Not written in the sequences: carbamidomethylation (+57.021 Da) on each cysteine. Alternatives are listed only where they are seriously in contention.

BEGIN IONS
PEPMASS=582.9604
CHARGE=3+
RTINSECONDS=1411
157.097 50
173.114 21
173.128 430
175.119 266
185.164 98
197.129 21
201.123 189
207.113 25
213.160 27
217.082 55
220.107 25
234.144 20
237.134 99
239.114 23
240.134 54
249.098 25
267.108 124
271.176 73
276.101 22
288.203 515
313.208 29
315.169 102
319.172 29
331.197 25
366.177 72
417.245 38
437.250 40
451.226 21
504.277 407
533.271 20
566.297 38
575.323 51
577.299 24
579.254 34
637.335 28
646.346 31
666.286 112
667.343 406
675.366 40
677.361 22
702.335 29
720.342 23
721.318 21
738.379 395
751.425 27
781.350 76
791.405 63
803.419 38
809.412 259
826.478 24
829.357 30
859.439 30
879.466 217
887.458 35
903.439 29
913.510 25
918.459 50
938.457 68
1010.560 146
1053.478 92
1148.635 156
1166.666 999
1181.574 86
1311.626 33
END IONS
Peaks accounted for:
175.119,y1
288.203,y2
417.245,y3
504.277,y4
667.343,y5
738.379,y6
1053.478,y9
1181.574,y10
201.123,b2
437.250,b4
566.297,b5
809.412,b7
938.457,b8
271.176,y2-NH3
677.361,b6-NH3
791.405,b7-H2O
173.128,a2
185.164,int(LV-CO)
213.160,int(LV)
217.082,int(SE)
237.134,int(VH)
239.114,int(HE-CO)
249.098,int(HE-H2O)
267.108,int(HE)
366.177,int(VHE)
Candidate peptides:
#1 SLVHEKDEAAYSEIR, firm, 99%
Backbone bonds with an ion: 12 of 14; Precursor neutral mass: 1745.859 Da

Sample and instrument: Recorded for this sample: organism: Carassius carassius. Digestion of the proteins employed trypsin. Measurements were performed with Q Exactive as the instrument.